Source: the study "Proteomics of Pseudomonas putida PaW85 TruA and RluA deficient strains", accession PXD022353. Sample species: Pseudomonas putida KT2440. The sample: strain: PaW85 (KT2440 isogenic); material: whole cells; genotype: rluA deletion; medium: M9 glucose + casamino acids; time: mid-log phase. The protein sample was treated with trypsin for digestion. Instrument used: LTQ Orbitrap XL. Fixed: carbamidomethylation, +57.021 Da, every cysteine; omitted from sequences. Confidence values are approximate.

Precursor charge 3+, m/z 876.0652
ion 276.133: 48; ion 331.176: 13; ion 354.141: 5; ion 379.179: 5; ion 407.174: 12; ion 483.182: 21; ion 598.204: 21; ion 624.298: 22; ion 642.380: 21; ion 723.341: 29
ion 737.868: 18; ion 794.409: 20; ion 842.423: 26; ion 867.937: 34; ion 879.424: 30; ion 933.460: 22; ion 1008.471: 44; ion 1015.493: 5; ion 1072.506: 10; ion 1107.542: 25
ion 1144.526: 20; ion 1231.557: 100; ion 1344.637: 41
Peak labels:
ion	m/z
y8	842.42
y12²⁺	624.30
y14²⁺	737.87
y15²⁺	794.41
y16²⁺	867.94
y17²⁺	933.46
y19²⁺	1072.51
b4	354.14
b5	483.18
b6	598.20
internal-GAF	276.13
Proposed sequence: (-17.03)-QGANEDYMFLNLGPNHPSAHGAFR 90%
Modifications: cyclisation to pyroglutamate on the N-terminus; Chemical formula: C116H164N34O35S; Mass error: -3.1 ppm; Intensity explained: 42%; Bonds covered: 9 of 23; Source protein: NADH-quinone oxidoreductase subunit C/D (nuoC, Q88FH5); Location: 203-226; Residues whose order the peaks leave open: Q1-N4, N11-L12, G13-H16, P17-R24